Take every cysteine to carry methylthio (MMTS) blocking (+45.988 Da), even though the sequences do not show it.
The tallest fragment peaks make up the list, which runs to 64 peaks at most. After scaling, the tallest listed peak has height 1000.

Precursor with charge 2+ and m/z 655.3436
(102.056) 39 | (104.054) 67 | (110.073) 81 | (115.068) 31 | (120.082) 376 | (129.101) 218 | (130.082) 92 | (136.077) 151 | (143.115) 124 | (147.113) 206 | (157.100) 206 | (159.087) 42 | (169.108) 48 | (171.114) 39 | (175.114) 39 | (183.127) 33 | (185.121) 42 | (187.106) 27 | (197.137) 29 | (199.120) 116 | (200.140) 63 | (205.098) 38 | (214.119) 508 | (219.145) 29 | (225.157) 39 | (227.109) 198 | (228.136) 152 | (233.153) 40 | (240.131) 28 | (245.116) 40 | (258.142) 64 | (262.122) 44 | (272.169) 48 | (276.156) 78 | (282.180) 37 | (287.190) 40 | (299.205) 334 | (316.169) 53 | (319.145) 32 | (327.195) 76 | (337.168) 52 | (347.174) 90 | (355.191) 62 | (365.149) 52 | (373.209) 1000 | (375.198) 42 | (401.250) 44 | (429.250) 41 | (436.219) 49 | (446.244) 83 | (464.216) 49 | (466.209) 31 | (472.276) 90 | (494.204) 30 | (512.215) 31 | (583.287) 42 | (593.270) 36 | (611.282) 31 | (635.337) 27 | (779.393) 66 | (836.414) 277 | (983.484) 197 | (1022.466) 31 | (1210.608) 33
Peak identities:
- y1 +K, 147.113
- y2 +E, 276.156
- y3 +P, 373.209
- y4 +V, 472.276
- y5 +Y, 635.337
- y7 +GS, 779.393
- y8 +G, 836.414
- y9 +F, 983.484
- y12 +GGL, 1210.608
- b2 +VG, 157.100
- b3 +G, 214.119
- y2-H2O, 258.142
- a2, 129.101
- int GL, 171.114
- int FG, 205.098
- int GGL, 228.136
- imm(E), 102.056
- imm(F), 120.082
- imm(Y), 136.077
Rank 1: VGGLFGGSYVPEK (prob. 99%)
Mods: none | Theoretical neutral mass: 1308.6714 Da | Order not shown by the fragments: G7-S8

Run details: Sample species: Solanum tuberosum. Digest: trypsin. The experiment used Q Exactive as its mass spectrometer.